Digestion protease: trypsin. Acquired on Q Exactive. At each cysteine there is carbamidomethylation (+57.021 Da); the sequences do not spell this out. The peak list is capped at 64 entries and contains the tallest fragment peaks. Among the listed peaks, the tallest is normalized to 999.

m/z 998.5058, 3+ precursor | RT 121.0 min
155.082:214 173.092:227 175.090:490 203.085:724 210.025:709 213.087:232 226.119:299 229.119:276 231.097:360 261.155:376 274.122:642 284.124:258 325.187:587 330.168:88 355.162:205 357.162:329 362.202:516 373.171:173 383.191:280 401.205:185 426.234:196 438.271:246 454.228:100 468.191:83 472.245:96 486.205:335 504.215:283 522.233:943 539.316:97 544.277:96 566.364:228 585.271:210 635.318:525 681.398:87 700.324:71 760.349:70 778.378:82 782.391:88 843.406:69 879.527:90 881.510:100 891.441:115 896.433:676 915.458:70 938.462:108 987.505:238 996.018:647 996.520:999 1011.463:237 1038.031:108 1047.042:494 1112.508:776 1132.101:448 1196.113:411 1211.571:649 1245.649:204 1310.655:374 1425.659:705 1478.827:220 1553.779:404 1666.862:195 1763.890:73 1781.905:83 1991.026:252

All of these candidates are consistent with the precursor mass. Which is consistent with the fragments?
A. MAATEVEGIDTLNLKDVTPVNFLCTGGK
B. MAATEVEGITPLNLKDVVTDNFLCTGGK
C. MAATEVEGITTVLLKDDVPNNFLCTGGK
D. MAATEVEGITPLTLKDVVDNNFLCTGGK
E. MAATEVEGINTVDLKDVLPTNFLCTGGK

B

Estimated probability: 0.99
Peak annotations: 261.155: y3 +GGK, 362.202: y4 +T, 522.233: y5 +C, 635.318: y6 +L, 782.391: y7 +F, 896.433: y8 +N, 1011.463: y9 +D, 1112.508: y10 +T, 1211.571: y11 +V, 1310.655: y12 +V, 1425.659: y13 +D, 1553.779: y14 +K, 1666.862: y15 +L, 1991.026: y18 +PLN, 996.018: y18++, 1196.113: y22++, 1245.649: y23++ +V, 203.085: b2 +MA, 274.122: b3 +A, 504.215: b5 +TE, 173.092: y4-NH3++, 383.191: y7-NH3++, 1763.890: y16-NH3, 987.505: y18-NH3++, 1038.031: y19-NH3++, 357.162: b4-H2O, 486.205: b5-H2O, 585.271: b6-H2O, 175.090: a2, 213.087: internal-TE-H2O, 229.119: internal-EV, 231.097: internal-TE, 325.187: internal-PLN, 330.168: internal-TEV, 373.171: internal-AATE, 401.205: internal-ATEV, 426.234: internal-TPLN, 438.271: internal-PLNL, 566.364: internal-PLNLK, 681.398: internal-PLNLKD, 996.520: y18++ 13C